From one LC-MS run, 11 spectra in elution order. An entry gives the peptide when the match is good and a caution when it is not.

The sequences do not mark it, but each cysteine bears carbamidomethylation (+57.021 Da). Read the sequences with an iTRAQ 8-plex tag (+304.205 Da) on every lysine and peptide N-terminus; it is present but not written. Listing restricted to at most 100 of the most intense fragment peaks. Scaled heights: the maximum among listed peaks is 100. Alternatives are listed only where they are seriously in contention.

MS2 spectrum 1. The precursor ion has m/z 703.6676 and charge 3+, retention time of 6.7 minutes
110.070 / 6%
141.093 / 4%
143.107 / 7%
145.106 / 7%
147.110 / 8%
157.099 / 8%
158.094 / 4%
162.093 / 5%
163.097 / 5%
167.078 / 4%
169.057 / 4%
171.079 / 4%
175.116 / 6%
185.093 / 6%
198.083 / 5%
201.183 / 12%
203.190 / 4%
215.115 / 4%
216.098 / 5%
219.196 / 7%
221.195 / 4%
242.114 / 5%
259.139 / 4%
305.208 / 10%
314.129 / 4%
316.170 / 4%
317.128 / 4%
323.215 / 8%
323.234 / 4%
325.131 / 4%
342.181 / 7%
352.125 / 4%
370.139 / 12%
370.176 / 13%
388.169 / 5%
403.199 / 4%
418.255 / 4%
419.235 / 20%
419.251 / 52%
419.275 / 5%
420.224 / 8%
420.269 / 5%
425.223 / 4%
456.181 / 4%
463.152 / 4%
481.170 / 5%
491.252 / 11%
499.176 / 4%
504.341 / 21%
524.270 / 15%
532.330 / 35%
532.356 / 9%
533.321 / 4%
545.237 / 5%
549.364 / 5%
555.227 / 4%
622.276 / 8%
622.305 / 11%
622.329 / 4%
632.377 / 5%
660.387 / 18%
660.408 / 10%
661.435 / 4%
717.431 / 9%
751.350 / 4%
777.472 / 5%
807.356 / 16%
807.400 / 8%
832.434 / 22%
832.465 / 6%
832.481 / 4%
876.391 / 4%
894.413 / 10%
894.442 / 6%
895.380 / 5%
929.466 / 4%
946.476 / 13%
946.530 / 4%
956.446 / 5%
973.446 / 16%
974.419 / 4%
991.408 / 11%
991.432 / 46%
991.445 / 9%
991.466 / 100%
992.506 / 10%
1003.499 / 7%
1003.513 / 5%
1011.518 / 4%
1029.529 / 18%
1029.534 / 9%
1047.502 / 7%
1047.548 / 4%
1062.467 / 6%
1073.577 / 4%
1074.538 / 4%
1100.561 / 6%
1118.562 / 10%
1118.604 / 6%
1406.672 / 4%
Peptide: NIQGDNTAPSGQMASTGR
Certainty: 0.99
Backbone bonds with an ion: 13 of 17
Assignments: 991.466 -> y10 | 419.251 -> b1 | 532.330 -> b2 | 832.434 -> b5 | 504.341 -> a2 | 1029.529 -> b7-18 | 973.446 -> y10-18 | 946.476 -> b6 | 622.305 -> y6 | 491.252 -> y5 | 1118.562 -> b8 | 894.413 -> y9 | 660.408 -> b3 | 717.431 -> b4 | 420.224 -> y4 | 1100.561 -> b8-18 | 175.116 -> y1 | 185.093 -> int. PS | 216.098 -> int. NT | 242.114 -> int. PSG | 876.391 -> y9-18 | 158.094 -> y1-17 | 929.466 -> b6-17 | 215.115 -> y2-17 | 317.128 -> int. GQM | 403.199 -> y4-17 | 974.419 -> y10-17 | 1047.548 -> b7

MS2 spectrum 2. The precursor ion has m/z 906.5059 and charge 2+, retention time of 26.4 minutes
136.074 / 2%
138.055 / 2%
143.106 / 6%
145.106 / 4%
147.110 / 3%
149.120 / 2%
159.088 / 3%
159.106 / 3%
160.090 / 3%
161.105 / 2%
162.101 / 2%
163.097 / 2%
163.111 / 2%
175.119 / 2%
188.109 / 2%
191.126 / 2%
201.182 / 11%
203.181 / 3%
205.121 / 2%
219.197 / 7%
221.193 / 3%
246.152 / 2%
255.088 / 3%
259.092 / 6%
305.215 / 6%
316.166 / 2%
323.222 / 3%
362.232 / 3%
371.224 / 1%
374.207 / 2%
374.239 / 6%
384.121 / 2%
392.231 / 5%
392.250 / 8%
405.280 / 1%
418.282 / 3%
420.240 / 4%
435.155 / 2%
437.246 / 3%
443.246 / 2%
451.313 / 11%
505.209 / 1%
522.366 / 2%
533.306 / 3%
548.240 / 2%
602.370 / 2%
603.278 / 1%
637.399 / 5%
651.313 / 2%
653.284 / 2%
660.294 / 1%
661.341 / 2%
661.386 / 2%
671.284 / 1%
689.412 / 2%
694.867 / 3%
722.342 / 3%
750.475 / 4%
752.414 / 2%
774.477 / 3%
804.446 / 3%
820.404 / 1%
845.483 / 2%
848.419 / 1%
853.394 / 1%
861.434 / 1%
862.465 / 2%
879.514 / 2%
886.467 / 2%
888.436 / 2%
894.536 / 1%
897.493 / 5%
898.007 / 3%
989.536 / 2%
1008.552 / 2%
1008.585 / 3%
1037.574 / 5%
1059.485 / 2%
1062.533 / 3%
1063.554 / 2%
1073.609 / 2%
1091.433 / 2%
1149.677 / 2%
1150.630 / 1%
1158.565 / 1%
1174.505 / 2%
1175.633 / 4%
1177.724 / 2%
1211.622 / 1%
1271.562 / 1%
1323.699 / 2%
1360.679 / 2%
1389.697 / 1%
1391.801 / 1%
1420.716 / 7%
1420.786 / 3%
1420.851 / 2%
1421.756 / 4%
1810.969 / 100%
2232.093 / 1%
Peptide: SPLSDEEIWK
Certainty: 0.99
Backbone bonds with an ion: 9 of 9
Assignments: 451.313 -> y1 | 392.250 -> b1 | 305.215 -> intact tag | 637.399 -> y2 | 897.493 -> prec-18^2+ | 750.475 -> y3 | 1175.633 -> b8 | 804.446 -> b5 | 1420.786 -> y9 | 898.007 -> prec-17^2+ | 1062.533 -> b7 | 602.370 -> b3 | 879.514 -> y4 | 689.412 -> b4 | 1008.552 -> y5 | 1323.699 -> y8

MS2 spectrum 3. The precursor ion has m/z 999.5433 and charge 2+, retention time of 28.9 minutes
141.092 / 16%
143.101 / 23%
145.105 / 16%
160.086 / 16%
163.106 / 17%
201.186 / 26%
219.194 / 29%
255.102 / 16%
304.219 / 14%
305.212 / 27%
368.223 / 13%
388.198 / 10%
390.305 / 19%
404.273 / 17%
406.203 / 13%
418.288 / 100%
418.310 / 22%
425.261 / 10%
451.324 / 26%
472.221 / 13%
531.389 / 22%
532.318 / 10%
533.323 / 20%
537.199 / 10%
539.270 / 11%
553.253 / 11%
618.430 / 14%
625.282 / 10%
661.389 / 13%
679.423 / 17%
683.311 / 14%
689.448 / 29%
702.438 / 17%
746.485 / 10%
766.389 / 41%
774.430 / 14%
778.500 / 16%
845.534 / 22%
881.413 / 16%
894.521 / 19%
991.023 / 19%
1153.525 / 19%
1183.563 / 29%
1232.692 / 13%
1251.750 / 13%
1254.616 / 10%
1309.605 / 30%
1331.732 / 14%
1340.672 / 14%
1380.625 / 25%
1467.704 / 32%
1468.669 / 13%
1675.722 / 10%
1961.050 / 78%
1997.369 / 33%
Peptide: IISAGVNASDVNFSSGR
Certainty: 0.99
Backbone bonds with an ion: 9 of 16 | Protein's organism: Arachis hypogaea
Assignments: 766.389 -> y7 | 1467.704 -> y15 | 1309.605 -> y13 | 689.448 -> b4 | 305.212 -> intact tag | 1380.625 -> y14 | 845.534 -> b6 | 531.389 -> b2 | 1153.525 -> y11 | 390.305 -> a1 | 991.023 -> prec-17^2+ | 881.413 -> y8 | 1331.732 -> b11 | 406.203 -> y4 | 1232.692 -> b10 | 746.485 -> b5 | 388.198 -> y4-18

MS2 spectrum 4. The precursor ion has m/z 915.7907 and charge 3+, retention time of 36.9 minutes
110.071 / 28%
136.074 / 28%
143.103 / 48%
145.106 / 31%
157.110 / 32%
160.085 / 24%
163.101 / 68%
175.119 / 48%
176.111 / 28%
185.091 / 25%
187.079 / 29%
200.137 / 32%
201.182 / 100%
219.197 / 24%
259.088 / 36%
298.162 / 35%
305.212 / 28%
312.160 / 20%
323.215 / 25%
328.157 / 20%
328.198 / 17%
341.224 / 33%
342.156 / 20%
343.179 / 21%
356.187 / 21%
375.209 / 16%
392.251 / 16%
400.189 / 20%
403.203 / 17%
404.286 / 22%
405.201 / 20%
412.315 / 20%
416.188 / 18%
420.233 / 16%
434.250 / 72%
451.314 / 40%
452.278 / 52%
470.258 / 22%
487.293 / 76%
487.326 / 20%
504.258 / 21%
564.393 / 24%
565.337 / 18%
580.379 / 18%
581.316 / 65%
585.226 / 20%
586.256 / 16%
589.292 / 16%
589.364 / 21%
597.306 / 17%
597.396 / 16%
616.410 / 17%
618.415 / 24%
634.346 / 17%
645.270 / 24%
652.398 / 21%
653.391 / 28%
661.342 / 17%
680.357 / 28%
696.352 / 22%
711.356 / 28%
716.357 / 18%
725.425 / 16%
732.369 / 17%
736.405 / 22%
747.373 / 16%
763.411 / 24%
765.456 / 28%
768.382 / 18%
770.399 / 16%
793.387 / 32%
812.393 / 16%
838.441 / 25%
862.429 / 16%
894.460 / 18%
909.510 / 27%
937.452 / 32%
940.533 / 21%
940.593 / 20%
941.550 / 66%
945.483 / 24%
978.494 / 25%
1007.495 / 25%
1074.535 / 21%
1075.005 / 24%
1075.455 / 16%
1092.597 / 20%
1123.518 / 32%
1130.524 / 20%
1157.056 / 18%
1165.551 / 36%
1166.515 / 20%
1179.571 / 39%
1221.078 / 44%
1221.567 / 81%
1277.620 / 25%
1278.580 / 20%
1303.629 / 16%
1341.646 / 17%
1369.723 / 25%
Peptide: EYGGPNSRPNFVGEGFMDALQR
Certainty: 0.90
Backbone bonds with an ion: 8 of 21
Assignments: 487.293 -> y4 | 434.250 -> b1 | 175.119 -> y1 | 1165.551 -> b19^2+ | 1123.518 -> y10 | 937.452 -> y8 | 305.212 -> intact tag | 136.074 -> immonium Y | 711.356 -> b4 | 1277.620 -> b21-17^2+ | 1075.005 -> y20^2+ | 597.306 -> b2 | 862.429 -> y7-18

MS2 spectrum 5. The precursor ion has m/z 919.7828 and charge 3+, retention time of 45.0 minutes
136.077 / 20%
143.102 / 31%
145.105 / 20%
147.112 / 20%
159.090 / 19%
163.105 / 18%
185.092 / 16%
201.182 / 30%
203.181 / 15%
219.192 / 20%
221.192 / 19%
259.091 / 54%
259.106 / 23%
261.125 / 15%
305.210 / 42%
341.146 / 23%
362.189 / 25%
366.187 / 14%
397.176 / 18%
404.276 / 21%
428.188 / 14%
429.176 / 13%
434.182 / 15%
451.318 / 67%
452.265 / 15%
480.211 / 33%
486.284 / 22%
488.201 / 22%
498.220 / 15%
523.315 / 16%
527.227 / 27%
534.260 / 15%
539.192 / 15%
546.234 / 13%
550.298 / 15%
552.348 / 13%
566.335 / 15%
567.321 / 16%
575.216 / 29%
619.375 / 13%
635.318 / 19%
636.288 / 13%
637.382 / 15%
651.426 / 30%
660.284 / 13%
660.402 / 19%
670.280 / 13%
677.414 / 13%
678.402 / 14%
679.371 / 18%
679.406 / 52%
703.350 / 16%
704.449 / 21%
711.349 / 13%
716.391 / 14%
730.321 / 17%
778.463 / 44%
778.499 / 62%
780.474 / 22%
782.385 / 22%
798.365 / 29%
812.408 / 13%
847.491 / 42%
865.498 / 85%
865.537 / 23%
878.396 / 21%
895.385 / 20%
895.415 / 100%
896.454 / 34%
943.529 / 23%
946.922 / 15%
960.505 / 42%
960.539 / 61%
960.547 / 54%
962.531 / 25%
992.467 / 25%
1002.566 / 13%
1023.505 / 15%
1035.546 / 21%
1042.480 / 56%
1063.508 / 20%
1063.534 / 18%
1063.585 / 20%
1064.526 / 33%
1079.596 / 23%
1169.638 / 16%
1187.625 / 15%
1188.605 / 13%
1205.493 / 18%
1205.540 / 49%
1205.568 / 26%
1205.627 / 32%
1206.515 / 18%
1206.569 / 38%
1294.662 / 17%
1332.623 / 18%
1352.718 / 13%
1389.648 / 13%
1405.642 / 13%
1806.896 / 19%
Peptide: FNIVSPGADM[+15.9949]SIYFPYTETER
Certainty: 0.98
Backbone bonds with an ion: 11 of 20
Assignments: 895.415 -> y7 | 865.498 -> b5 | 1042.480 -> y8 | 679.406 -> b3 | 1205.540 -> y9 | 778.463 -> b4 | 847.491 -> b5-18 | 305.210 -> intact tag | 1205.627 -> b9 | 651.426 -> a3 | 798.365 -> y6 | 341.146 -> int. PGAD | 878.396 -> y7-17 | 136.077 -> immonium Y | 534.260 -> y4 | 566.335 -> b2 | 1187.625 -> b9-18 | 946.922 -> y16^2+ | 1405.642 -> y11 | 1188.605 -> b9-17 | 1002.566 -> b7-17

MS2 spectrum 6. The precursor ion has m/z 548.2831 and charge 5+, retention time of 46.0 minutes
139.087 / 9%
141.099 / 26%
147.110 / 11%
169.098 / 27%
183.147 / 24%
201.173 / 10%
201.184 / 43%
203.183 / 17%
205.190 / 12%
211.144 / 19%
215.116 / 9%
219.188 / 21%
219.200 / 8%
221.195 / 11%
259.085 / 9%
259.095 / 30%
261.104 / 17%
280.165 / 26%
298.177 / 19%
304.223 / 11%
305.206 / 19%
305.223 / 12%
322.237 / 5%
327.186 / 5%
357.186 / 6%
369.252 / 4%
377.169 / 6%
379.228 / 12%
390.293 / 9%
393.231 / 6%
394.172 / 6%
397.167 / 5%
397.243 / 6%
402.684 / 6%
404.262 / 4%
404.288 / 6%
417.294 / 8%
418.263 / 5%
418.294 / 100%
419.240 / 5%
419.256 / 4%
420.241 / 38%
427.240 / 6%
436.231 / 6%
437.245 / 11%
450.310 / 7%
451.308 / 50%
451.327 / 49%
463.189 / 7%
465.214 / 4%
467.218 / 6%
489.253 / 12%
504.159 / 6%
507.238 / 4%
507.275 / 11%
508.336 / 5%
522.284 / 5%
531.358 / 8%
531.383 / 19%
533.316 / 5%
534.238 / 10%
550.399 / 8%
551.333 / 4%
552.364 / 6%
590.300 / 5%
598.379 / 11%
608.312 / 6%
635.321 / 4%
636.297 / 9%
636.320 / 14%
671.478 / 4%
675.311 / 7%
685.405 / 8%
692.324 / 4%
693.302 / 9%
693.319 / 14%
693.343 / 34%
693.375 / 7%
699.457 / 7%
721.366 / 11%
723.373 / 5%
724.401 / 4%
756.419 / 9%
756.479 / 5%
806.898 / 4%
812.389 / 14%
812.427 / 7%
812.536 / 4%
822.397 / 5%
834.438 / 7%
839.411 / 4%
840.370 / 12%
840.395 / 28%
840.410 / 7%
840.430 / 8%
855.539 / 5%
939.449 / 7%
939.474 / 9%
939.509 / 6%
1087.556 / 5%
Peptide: CVEFANLVPDFFRTGRGEYR
Certainty: 0.50
Assignments: 693.343 -> b3 | 636.320 -> y10-17^2+ | 489.253 -> y8-17^2+ | 437.245 -> a1 | 840.430 -> b4 | 812.427 -> a4 | 467.218 -> y3 | 822.397 -> b4-18 | 1087.556 -> y18^2+

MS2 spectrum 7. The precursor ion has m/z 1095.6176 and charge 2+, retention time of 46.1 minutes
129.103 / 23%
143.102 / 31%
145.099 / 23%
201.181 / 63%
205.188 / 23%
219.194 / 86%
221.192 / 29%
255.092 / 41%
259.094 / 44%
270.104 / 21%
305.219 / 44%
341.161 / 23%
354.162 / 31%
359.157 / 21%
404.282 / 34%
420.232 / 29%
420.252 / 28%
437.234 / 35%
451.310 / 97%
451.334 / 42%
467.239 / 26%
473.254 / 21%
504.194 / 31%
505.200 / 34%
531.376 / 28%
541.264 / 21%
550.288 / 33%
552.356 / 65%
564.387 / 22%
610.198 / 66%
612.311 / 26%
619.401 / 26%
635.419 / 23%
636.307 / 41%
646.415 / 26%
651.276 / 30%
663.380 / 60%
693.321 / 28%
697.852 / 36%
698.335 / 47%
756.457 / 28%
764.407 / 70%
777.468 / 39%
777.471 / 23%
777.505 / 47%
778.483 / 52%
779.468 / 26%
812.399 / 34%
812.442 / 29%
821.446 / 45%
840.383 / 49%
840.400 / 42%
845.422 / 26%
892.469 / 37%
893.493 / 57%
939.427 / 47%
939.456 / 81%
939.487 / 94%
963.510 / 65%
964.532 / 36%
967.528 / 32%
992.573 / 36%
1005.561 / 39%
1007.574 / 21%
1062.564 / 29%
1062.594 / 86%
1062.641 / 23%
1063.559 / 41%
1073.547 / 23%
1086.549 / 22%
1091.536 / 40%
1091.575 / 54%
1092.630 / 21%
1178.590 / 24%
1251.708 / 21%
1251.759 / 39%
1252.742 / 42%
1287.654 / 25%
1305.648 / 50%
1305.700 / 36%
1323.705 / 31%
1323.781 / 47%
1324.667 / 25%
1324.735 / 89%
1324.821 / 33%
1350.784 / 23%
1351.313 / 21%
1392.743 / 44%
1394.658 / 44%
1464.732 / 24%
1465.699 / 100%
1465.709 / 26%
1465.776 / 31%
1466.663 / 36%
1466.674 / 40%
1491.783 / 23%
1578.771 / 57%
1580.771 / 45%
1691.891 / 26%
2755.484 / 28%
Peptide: DSEGFVPISVVASFK
Certainty: 0.90
Backbone bonds with an ion: 6 of 14
Assignments: 451.310 -> y1 | 939.487 -> b6 | 840.400 -> b5 | 636.307 -> b3 | 1251.759 -> y9 | 420.232 -> b1 | 756.457 -> y4
Another precursor seems to contribute: NMITGAAQMDGAILVVSGADGPMPQTK (3+), giving 663.380 -> b3 | 777.471 -> y4 | 821.446 -> b5 | 1005.561 -> y6 | 1062.594 -> y7 | 1091.575 -> b8 | 1394.658 -> b11 | 1465.699 -> b12

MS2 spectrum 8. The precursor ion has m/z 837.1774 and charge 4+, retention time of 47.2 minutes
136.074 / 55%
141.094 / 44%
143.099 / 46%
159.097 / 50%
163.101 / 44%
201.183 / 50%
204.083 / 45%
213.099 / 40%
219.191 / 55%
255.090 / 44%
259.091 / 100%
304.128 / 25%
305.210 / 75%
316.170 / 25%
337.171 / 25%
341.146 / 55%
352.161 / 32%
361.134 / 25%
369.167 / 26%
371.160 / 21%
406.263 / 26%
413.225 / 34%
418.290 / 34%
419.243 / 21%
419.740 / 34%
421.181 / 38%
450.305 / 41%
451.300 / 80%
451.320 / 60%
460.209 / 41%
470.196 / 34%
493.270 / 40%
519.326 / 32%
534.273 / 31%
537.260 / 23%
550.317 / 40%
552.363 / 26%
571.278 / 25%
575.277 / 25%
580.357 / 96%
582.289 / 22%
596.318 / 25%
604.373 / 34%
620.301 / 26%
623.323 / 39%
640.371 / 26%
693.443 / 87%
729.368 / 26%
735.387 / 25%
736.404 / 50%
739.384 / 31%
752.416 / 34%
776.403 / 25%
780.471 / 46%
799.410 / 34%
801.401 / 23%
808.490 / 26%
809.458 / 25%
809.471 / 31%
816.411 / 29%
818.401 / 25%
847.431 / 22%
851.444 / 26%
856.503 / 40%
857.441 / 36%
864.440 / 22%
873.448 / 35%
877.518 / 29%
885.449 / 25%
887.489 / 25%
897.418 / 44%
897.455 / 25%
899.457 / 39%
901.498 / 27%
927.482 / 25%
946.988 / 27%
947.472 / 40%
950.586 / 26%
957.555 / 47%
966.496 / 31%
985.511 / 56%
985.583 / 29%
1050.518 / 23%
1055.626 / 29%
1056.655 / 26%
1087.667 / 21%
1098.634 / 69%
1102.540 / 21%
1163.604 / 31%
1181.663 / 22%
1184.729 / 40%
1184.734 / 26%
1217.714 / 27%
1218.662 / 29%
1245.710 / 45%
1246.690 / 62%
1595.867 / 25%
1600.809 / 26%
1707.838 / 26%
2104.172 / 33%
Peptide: LEGPHFIFPGGGTMFPDGAEQYIEK
Certainty: 0.90
Backbone bonds with an ion: 11 of 24
Assignments: 580.357 -> y2 | 693.443 -> y3 | 305.210 -> intact tag | 1098.634 -> b7 | 451.320 -> y1 | 136.074 -> immonium Y | 1245.710 -> b8 | 856.503 -> y4 | 493.270 -> b6^2+ | 857.441 -> y12-18^2+ | 873.448 -> b14^2+ | 418.290 -> b1 | 419.740 -> b5^2+ | 946.988 -> b15^2+ | 1600.809 -> y11 | 864.440 -> b14-18^2+

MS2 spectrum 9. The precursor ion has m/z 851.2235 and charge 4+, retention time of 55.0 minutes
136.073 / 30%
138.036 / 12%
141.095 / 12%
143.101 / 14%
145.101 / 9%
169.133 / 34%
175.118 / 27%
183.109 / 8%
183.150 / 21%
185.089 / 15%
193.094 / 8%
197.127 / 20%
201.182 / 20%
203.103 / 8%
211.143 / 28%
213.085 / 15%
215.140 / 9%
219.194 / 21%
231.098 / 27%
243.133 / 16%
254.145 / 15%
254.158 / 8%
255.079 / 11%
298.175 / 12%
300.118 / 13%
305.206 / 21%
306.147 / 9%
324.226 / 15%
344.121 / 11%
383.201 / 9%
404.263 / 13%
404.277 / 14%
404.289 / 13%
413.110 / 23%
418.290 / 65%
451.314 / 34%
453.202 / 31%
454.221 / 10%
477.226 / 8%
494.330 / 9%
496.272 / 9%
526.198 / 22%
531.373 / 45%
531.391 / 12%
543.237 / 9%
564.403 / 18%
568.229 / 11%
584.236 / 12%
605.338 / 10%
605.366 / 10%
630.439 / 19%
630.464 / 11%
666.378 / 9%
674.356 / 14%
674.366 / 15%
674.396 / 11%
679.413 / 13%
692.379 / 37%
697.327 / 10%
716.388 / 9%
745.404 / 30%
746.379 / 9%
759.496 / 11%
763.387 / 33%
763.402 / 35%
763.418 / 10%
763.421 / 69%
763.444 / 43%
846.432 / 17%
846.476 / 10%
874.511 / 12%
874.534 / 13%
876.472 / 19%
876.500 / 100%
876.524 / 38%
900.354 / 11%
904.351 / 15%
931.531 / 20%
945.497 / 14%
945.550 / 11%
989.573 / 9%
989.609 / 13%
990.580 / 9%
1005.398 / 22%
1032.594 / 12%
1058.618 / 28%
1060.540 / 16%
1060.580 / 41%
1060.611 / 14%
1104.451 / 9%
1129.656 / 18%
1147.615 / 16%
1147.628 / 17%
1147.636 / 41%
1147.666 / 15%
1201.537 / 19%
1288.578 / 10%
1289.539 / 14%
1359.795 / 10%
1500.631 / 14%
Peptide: LLVEDGEPVGYGDPLIAVLPSFHDIK
Certainty: 0.90
Backbone bonds with an ion: 12 of 25
Assignments: 418.290 -> b1 | 531.373 -> b2 | 763.444 -> y11-18^2+ | 1147.636 -> y7 | 1060.580 -> b7 | 451.314 -> y1 | 136.073 -> immonium Y | 931.531 -> b6 | 630.439 -> b3 | 564.403 -> y2 | 324.226 -> int. PLI | 679.413 -> y3 | 874.511 -> b5 | 1032.594 -> y6-18 | 298.175 -> int. LPS | 759.496 -> b4 | 945.550 -> y5-18 | 697.327 -> int. PSFHDI | 1359.795 -> y9 | 494.330 -> int. PLIAV

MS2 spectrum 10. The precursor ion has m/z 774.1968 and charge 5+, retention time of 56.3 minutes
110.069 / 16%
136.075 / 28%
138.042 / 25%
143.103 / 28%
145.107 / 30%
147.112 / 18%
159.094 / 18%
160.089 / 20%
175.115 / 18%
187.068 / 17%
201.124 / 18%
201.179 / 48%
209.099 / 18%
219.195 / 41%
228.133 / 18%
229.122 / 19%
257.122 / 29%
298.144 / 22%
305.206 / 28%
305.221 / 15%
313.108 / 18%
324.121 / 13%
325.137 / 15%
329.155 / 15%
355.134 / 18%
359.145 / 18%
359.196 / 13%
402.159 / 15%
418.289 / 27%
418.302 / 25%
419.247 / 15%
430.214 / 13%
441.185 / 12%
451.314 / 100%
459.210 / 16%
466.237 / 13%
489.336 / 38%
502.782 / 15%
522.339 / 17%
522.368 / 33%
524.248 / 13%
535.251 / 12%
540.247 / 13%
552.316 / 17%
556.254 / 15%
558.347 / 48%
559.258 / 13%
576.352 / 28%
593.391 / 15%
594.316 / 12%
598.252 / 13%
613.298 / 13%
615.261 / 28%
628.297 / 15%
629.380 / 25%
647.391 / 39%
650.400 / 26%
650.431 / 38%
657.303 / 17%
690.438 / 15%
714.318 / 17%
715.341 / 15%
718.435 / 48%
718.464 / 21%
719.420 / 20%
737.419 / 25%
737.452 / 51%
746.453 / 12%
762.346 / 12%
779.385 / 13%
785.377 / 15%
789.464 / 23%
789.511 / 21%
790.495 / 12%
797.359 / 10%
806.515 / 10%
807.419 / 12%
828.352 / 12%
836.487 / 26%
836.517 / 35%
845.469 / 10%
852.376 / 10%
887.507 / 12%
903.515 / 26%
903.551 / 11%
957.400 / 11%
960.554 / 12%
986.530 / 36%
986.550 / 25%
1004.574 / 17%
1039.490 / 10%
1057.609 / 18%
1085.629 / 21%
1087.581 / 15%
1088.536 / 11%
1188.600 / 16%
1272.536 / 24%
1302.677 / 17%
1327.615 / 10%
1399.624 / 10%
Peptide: LASAAANTVTDAAEAVGHAGYEVGADASGVVSGAAK
Certainty: 0.90
Backbone bonds with an ion: 11 of 35 | Protein's organism: Arachis hypogaea
Assignments: 451.314 -> y1 | 737.452 -> y5 | 718.435 -> b5 | 558.347 -> b3-18 | 647.391 -> b4 | 489.336 -> b2 | 836.517 -> y6 | 257.122 -> int. AAN | 136.075 -> immonium Y | 903.515 -> b7 | 986.550 -> b8-18 | 629.380 -> b4-18 | 418.302 -> b1 | 789.464 -> b6 | 1085.629 -> b9-18 | 228.133 -> int. AVG | 1302.677 -> b11-17 | 1004.574 -> b8 | 110.069 -> immonium H | 593.391 -> y3 | 690.438 -> a5

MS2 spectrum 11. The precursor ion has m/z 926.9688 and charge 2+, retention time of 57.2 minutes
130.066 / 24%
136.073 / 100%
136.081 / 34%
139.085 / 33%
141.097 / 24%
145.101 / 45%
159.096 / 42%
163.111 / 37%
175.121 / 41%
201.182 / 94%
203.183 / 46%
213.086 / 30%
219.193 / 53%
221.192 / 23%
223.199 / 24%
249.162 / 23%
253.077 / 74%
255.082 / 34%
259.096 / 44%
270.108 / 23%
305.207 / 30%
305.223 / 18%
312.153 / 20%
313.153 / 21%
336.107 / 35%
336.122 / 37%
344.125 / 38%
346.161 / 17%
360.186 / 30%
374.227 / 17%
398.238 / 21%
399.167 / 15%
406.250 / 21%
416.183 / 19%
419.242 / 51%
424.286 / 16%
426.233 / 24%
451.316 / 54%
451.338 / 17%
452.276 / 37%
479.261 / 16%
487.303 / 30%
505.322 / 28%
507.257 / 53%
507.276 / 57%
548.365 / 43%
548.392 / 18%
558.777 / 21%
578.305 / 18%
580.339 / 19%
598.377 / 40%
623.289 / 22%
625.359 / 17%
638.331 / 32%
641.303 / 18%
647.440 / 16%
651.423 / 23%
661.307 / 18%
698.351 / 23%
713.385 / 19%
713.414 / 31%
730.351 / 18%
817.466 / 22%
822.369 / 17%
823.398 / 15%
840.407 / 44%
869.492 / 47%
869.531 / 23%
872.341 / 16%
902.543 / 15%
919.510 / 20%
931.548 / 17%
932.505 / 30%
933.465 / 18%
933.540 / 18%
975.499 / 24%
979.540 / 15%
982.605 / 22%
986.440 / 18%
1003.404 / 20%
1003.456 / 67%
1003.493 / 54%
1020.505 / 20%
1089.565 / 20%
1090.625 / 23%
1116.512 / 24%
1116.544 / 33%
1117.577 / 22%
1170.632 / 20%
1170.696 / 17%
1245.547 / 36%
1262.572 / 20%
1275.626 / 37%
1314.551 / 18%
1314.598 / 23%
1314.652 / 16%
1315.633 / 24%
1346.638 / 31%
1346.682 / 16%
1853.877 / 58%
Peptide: SDAPMDVIWDIMR
Certainty: 0.90
Backbone bonds with an ion: 6 of 12
Assignments: 507.276 -> b2 | 419.242 -> y3 | 175.121 -> y1 | 1275.626 -> y10 | 1346.638 -> y11 | 932.505 -> y7 | 1020.505 -> b7 | 578.305 -> b3

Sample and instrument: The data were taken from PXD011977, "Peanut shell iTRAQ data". Sample from Arachis hypogaea. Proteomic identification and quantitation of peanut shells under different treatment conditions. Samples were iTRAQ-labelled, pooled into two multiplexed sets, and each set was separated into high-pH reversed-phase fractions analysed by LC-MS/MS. The sample: run type: fraction series; material: shell; extract: high-pH reversed-phase peptide fraction; itraq channels: mixed treatment conditions. Proteolysis was carried out with trypsin. The instrument in this experiment was TripleTOF 5600.